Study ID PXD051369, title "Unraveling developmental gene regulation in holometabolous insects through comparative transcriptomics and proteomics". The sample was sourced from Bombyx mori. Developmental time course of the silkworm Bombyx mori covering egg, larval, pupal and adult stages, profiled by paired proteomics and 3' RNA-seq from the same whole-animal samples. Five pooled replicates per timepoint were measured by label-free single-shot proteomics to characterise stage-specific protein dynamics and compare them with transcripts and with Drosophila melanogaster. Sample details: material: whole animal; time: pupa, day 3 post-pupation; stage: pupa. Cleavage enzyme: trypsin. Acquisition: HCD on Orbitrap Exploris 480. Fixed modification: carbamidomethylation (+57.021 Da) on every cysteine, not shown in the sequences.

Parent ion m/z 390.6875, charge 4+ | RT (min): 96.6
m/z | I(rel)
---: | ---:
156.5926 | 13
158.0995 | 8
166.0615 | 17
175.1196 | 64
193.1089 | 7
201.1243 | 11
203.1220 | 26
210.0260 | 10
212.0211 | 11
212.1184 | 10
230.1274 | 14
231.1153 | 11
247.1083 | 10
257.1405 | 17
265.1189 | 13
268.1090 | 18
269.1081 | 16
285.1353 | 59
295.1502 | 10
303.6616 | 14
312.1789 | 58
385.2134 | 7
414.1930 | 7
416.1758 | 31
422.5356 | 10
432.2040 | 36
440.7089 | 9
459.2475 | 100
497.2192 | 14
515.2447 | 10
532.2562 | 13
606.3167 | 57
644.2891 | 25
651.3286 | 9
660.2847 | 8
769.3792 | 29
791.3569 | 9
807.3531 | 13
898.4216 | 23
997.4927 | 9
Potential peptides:
1. FFHMVEYFFHR: 0.99
PTMs: none
Bond coverage: 9 of 10
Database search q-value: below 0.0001
Protein match: glutamate dehydrogenase [NAD(P)(+)] (692939, Q2F5R4)
Residues: 62-72
Fragment ions: y1 = 175.12 | y2 = 312.18 | y2++ = 156.59 | y3 = 459.25 | y3++ = 230.13 | y4 = 606.32 | y4++ = 303.66 | y5 = 769.38 | y6 = 898.42 | y7 = 997.49 | y9+++ = 422.54 | b3 = 432.20 | b6 = 791.36 | y2-NH3 = 295.15 | y6-H2O++ = 440.71 | b3-H2O = 414.19 | internal-MV-CO = 203.12 | internal-MV = 231.12 | internal-FH-CO = 257.14 | internal-HM = 269.11 | internal-FH = 285.14 | internal-FHM = 416.18 | internal-HMVE = 497.22 | internal-FHMV = 515.24